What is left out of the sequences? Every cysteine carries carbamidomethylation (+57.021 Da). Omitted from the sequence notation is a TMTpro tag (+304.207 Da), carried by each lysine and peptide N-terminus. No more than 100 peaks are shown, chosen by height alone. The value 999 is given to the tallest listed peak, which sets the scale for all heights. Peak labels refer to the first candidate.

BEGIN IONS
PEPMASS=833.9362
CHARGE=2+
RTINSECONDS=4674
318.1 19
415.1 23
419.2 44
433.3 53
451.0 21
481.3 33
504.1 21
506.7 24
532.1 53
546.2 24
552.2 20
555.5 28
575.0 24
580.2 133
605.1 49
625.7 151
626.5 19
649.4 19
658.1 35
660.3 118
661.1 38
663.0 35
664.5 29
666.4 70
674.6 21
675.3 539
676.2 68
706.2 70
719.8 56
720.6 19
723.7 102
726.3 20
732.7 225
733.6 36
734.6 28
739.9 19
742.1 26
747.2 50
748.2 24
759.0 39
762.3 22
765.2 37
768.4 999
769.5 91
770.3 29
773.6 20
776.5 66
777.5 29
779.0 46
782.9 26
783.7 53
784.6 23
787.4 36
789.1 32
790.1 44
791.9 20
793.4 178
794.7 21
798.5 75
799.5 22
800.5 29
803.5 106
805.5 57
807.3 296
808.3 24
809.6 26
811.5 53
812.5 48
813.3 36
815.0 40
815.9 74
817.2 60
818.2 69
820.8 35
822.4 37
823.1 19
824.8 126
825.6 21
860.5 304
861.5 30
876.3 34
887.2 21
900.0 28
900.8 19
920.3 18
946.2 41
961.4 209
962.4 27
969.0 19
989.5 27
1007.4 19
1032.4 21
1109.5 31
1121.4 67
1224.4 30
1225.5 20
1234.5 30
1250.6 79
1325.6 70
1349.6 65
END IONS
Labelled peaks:
y3: 318.1
y5: 546.2
b3: 660.3
b3 iso1: 661.1
y6: 706.2
y7: 807.3
y7 iso1: 808.3
prec-H2O++: 824.8
b5: 860.5
b5 iso1: 861.5
b6: 961.4
b6 iso1: 962.4
b7: 1121.4
y11: 1234.5
b8: 1250.6
b9: 1349.6
First choice: QVQSLTCEVDAL
Certainty: 0.99
PTMs: only the fixed ones; Molecular formula: C64[13C]7H120N16[15N]2O25S; Precursor error: +0.6 ppm; Matched intensity: 23%; Backbone bonds with an ion: 7 of 11; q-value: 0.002; Source protein: Vimentin (VIM, P08670); Protein positions: 322-333; Taxon: Homo sapiens

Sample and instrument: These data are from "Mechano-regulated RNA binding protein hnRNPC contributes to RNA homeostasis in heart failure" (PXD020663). The sample material stems from Homo sapiens. Protein cleavage by trypsin. The fragmentation method was CID, and the measurements were made on Orbitrap Fusion Lumos. Expect fragment mass errors of up to 0.5 m/z.